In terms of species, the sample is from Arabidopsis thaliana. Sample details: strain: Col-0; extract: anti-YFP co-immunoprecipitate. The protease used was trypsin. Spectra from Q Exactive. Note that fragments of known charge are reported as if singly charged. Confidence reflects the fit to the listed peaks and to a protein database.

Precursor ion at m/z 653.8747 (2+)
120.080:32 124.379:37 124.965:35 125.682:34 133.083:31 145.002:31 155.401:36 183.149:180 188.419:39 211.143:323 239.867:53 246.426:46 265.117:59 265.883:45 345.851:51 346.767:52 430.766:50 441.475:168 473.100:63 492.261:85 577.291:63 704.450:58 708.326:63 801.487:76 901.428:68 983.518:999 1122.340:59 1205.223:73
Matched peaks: 983.518 (y9) | 492.261 (y9++) | 211.143 (b2 +LP) | 183.149 (a2) | 120.080 (imm(F))
Assignment: LPLPTFGLASYK
Confidence: 0.60
Not ruled out: n/a